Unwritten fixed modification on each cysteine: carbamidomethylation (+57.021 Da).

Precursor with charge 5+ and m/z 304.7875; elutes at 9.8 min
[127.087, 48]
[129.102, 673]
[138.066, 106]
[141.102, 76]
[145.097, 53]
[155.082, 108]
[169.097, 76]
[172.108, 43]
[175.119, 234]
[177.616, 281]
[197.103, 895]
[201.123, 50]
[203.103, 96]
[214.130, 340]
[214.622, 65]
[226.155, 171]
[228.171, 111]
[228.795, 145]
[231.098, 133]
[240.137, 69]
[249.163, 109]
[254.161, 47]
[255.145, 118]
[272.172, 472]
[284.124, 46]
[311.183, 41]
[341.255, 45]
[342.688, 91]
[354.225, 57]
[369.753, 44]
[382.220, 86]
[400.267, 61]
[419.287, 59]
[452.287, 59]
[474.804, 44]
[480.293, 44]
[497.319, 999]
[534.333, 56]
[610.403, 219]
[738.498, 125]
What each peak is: y1 175.119 | y2 272.172 | y3 400.267 | y4 497.319 | y4²⁺ 249.163 | y5 610.403 | y6 738.498 | y6²⁺ 369.753 | y7²⁺ 419.287 | y9²⁺ 534.333 | b2 214.130 | b3 311.183 | b4 382.220 | y2-H2O 254.161 | y2-NH3 255.145 | y4-NH3 480.293 | y8-H2O²⁺ 474.804 | b2-NH3 197.103 | a4 354.225 | internal PA-CO 141.102 | internal PA 169.097 | internal TE-CO 203.103 | internal PK 226.155 | internal VK 228.171 | internal TE 231.098 | internal VKI 341.255
Best match: GRPAATEVKIPKPR, confident
Modifications: none
Molecular formula: C67H118N22O18
Monoisotopic mass: 1518.8994 Da
Mass error: +1.1 ppm
Share of listed intensity explained: 72%
Organism: Mus musculus
Residues the ladder does not order: G1-R2, T6-E7

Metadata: The origin of the sample is Mus musculus. Cleaved with trypsin. Setup: LTQ Orbitrap Elite, HCD.